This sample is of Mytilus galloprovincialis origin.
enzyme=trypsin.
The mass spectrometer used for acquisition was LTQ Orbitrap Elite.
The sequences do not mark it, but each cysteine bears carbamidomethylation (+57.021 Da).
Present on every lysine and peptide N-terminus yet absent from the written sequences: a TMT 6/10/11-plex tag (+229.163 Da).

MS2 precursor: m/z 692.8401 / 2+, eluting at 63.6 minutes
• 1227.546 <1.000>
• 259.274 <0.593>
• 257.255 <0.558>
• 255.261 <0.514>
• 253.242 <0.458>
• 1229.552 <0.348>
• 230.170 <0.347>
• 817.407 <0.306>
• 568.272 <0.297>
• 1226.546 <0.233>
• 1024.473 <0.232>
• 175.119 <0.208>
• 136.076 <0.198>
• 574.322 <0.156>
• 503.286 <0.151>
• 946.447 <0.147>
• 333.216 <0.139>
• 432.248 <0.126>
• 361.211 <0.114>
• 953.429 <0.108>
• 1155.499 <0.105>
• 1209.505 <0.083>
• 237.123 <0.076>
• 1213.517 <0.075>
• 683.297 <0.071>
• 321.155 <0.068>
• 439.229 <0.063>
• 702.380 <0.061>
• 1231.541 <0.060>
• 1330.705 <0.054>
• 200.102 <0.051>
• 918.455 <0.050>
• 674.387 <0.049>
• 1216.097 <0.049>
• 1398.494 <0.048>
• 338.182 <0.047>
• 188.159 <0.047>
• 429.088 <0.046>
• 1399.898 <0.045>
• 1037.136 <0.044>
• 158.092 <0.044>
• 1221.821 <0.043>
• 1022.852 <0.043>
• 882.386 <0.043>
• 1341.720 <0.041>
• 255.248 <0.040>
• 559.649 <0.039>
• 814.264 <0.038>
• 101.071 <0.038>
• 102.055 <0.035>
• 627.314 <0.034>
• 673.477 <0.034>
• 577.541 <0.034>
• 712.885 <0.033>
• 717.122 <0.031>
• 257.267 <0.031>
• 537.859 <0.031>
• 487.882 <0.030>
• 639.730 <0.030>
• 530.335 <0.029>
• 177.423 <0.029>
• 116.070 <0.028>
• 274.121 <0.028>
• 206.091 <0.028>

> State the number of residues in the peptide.
A total of 10 residues.

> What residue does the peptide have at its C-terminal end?
Arginine, written R.

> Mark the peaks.
y1 175.119 | y2 338.182 | y3 439.229 | y4 568.272 | y5 683.297 | y8 953.429 | y9 1024.473 | b1 361.211 | b2 432.248 | b3 503.286 | b4 574.322 | b5 702.380 | b6 817.407 | b7 946.447 | y1-NH3 158.092 | y2-NH3 321.155 | a1 333.216 | a5 674.387 | a7 918.455 | immonium Q 101.071 | immonium E 102.055 | immonium Y 136.076 | cleaved tag 230.170

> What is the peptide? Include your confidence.
MAAAQDETYR 0.99

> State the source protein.
Spectrin beta chain (MGAL_10B079156, A0A8B6DFL6), residues 1294 to 1303.

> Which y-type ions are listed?
y1, y2, y3, y4, y5, y8 and y9.